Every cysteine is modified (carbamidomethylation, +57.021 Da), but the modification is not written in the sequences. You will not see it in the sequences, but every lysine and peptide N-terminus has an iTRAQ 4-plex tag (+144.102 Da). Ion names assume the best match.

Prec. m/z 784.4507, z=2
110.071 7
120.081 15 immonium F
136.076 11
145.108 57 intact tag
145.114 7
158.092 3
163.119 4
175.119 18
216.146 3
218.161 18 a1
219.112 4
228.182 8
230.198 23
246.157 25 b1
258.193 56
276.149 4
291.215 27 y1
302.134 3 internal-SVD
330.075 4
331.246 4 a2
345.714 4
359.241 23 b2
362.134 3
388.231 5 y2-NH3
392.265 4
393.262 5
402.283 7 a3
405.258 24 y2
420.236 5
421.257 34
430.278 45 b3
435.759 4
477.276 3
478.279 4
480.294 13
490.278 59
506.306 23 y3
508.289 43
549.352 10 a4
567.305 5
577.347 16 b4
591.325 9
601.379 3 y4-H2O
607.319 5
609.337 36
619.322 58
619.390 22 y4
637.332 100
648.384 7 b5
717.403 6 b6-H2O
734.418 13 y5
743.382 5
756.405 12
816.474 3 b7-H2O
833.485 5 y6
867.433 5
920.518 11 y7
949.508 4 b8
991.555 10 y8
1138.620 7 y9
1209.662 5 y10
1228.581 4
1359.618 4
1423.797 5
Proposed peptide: TLAFASVDLTNK
Assignment confidence: 99%
Modifications: only the fixed ones
Chemical formula: C65[13C]6H118N16[15N]2O21
Calculated mass: 1566.8861 Da
Precursor error: +0.5 ppm
Matched intensity: 41%
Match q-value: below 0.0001
Protein's organism: Mus musculus
Stretches of unproven order: none

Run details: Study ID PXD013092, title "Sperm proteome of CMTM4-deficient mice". Organism(s): Mus musculus. The sample: material: sperm; itraq mix: Cmtm4 knockout and wild type. The proteins had been digested by trypsin. The instrument used was Q Exactive.